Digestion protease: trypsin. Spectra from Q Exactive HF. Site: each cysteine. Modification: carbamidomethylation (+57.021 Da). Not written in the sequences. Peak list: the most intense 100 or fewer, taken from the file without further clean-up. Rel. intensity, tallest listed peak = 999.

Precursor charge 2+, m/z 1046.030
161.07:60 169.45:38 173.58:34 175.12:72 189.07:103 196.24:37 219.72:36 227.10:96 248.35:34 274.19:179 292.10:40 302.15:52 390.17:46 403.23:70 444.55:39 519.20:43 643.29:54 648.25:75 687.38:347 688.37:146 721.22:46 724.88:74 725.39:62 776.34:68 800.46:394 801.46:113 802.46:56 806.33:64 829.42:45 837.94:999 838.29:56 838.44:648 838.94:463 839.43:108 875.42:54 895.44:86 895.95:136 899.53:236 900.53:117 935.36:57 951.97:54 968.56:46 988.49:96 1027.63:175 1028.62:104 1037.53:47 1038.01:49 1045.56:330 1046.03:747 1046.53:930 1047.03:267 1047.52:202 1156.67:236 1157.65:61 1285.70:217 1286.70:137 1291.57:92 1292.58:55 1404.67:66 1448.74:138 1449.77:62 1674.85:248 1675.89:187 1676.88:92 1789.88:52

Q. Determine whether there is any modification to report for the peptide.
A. No, nothing to report.

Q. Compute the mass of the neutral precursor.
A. It is 2090.045 Da, since (m/z − 1.00728) × 2 gives that value.

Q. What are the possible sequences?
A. GMLDPEYEEKVIGQVEVR
Estimated confidence: 99%

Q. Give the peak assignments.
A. [(161.07, "a2"), (175.12, "y1"), (189.07, "b2"), (227.10, "int(PE)"), (274.19, "y2"), (302.15, "b3"), (403.23, "y3"), (519.20, "int(PEYE)"), (648.25, "int(PEYEE)"), (687.38, "y6"), (688.37, "y6 13C"), (724.88, "y12²⁺"), (725.39, "y12²⁺ 13C"), (776.34, "int(PEYEEK)"), (800.46, "y7"), (801.46, "y7 13C"), (802.46, "y7 13C2"), (806.33, "b7"), (829.42, "y14-NH3²⁺"), (837.94, "y14²⁺"), (838.44, "y14²⁺ 13C"), (838.94, "y14²⁺ 13C2"), (839.43, "y14²⁺ 13C3"), (895.44, "y15²⁺"), (899.53, "y8"), (900.53, "y8 13C"), (935.36, "b8"), (951.97, "y16²⁺"), (1027.63, "y9"), (1037.53, "p-NH3²⁺"), (1156.67, "y10"), (1285.70, "y11"), (1286.70, "y11 13C"), (1291.57, "b11"), (1292.58, "b11 13C"), (1404.67, "b12"), (1448.74, "y12"), (1674.85, "y14"), (1789.88, "y15")]